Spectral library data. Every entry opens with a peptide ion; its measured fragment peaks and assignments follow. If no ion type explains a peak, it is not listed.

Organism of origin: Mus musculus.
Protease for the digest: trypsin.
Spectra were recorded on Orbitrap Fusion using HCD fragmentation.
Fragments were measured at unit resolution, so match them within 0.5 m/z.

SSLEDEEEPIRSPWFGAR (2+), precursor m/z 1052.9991
175.13 27 b2 or y1
303.24 6 y3
433.25 6 y4-NH3
450.31 6 y4
593.99 46 y10^2+
658.54 31 y11^2+
723.03 26 y12^2+
733.40 13 y6
787.59 100 y13^2+
790.55 11 b7
820.49 13 y7
844.98 31 y14^2+
909.55 10 y15^2+
959.61 10 y8-NH3
1043.90 45 precursor-H2O^2+
1169.60 29 y10-NH3
1170.60 11 y10-NH3 isotope
1285.72 9 b11
1298.76 7 y11-NH3
Confidence: 0.99

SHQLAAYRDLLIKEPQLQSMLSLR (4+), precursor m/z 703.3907
136.12 17 immonium Y
175.07 9 y1
197.10 14 a2
225.14 84 b2
353.15 28 b3
354.17 6 b3 isotope
375.27 9 y3
448.32 6 b4-H2O
466.20 10 b4
488.30 11 y4
578.45 25 b10^2+
586.96 55 y10^2+
634.90 26 b11^2+
699.10 42 precursor-H2O^4+
706.44 34 y6
782.45 17 y20^3+
820.42 80 y21^3+ or b14^2+
834.53 36 y7
863.12 100 y22^3+
932.64 10 b16^2+
947.45 36 y8
948.51 17 y8 isotope
1172.72 28 y10
1173.68 22 y10 isotope
1268.69 6 b11
Confidence: 0.99